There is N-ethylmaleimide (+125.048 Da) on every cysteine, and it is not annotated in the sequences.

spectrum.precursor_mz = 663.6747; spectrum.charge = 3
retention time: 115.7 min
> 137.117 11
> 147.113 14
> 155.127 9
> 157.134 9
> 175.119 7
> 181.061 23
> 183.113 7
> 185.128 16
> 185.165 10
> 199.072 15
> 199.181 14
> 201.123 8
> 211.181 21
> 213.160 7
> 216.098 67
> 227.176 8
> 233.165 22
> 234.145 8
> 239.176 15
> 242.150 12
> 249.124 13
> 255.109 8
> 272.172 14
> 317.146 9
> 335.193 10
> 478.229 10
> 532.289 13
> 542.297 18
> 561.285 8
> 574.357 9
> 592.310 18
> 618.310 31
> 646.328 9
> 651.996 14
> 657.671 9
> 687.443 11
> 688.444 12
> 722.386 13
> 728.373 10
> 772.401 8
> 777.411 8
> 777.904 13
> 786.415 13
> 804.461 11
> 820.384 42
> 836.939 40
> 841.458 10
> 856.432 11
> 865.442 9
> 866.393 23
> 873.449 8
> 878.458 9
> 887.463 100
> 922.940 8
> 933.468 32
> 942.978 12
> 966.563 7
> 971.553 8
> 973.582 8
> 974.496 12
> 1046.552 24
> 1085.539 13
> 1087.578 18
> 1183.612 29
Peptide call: SQTTQFIHLIW[+15.9949]GPETSK
Confidence: 0.90
Modified residues: oxidation on W11
Monoisotopic mass: 1988.0003 Da
Mass error: +1.0 ppm
Bonds covered: 13 of 16
Neutral mass: 1988.002 Da
Residues whose order the peaks leave open: S1-Q2, F6-I7, P13-E14
Peak annotations: 147.113 -> y1, 199.072 -> b2-NH3, 199.181 -> internal-LI-CO, 216.098 -> b2, 227.176 -> internal-LI, 234.145 -> y2, 317.146 -> b3, 335.193 -> y3, 478.229 -> internal-TTQF, 561.285 -> y5, 592.310 -> y10 2+, 618.310 -> y6, 657.671 -> prec-H2O 3+, 722.386 -> y12 2+, 777.411 -> y13-H2O 2+, 777.904 -> y13-NH3 2+, 786.415 -> y13 2+, 820.384 -> y7, 836.939 -> y14 2+, 878.458 -> y15-H2O 2+, 887.463 -> y15 2+, 933.468 -> y8, 942.978 -> y16-NH3 2+, 1046.552 -> y9, 1183.612 -> y10

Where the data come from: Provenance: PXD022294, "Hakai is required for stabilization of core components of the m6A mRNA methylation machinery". The sample comes from Drosophila melanogaster. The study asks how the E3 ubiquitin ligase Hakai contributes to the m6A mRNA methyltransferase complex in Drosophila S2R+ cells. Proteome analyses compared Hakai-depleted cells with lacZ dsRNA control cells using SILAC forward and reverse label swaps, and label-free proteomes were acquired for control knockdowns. Sample details: strain: S2R+; material: cells; silac mix: Hakai knockdown (heavy) vs lacZ control knockdown (light), forward. Cleaved with trypsin. Setup: Q Exactive Plus, HCD.